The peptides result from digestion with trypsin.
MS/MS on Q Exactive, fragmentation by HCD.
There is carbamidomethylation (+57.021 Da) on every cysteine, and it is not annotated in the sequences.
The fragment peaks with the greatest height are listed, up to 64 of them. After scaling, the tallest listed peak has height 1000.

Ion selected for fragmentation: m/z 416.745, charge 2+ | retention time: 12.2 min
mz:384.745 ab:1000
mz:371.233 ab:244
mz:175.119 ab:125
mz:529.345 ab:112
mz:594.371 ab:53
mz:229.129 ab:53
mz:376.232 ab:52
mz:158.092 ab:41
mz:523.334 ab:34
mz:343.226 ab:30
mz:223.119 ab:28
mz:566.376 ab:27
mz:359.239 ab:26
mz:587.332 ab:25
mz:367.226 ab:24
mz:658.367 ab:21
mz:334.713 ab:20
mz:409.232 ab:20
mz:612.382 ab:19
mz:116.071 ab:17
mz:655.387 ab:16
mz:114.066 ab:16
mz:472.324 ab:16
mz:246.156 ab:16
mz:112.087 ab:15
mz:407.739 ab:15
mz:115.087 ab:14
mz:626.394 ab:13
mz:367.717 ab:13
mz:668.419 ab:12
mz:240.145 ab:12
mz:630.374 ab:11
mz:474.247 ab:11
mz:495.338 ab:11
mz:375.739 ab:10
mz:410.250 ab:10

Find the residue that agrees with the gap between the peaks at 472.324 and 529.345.
Between the peaks lies a gap of 57.021, matching glycine (G), for which the residue mass is 57.021.

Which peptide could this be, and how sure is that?
- M[Oxidation]RGLLAR	highly likely

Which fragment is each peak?
175.119  y1
246.156  y2
359.239  y3
472.324  y4
529.345  y5
343.226  y6^2
474.247  b4
587.332  b5
658.367  b6
158.092  y1-17
229.129  y2-17
668.419  y6-17
334.713  y6-17^2
240.145  b2-64
410.250  b4-64
523.334  b5-64
594.371  b6-64
630.374  a6
384.745  parent-64^2
407.739  parent-18^2
112.087  imm(R-17)

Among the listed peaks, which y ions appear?
y1, y2, y3, y4, y5 and y6.

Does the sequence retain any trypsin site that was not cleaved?
Uncut after R2; total 1.

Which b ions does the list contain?
b4, b5 and b6.